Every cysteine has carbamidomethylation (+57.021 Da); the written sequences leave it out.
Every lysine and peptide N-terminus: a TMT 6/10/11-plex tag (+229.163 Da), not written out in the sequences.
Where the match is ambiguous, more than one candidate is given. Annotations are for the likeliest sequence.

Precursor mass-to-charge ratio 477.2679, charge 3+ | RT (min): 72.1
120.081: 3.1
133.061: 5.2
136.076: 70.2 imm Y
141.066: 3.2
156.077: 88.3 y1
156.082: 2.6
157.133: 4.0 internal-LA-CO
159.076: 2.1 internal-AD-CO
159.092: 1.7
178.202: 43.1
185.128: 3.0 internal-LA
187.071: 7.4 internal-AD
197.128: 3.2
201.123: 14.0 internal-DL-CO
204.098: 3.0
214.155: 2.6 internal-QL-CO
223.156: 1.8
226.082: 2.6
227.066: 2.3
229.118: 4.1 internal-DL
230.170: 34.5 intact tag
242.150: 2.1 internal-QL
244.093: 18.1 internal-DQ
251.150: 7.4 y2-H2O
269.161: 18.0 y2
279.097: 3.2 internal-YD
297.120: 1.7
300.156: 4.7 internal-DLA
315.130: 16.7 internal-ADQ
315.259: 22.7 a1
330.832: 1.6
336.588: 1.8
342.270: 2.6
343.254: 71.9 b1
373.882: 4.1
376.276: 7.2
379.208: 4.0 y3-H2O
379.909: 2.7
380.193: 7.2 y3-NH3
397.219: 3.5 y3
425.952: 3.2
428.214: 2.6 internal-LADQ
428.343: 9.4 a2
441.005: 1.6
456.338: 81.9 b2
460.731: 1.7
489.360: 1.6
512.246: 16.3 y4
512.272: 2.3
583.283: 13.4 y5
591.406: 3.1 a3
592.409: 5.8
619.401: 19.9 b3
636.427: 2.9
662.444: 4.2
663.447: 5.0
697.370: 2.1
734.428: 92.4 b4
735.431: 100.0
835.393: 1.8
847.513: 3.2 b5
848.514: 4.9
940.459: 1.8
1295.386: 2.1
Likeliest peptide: LLYDLADQLH - confident
Elemental formula: C63[13C]4H105N14[15N]O19 | Calculated monoisotopic mass: 1428.7816 Da | Precursor error: +0.2 ppm | Share of listed intensity explained: 74% | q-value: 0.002 | Source protein: Electron transfer flavoprotein subunit alpha, mitochondrial (Etfa, Q99LC5) | Neutral mass: 1428.782 Da | Order not fixed by the main ion series: none

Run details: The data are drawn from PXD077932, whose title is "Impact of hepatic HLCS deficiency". Species sampled: Mus musculus. Experimental condition: run type: fraction series; material: liver; genotype: Hlcs floxed; time: 24 h fasted; tmt mix: eGFP-injected control and iCre-injected Hlcs liver knockout; fraction: 6. The digestion used trypsin. Peptides were fragmented with HCD and the spectra were recorded on Orbitrap Fusion Lumos.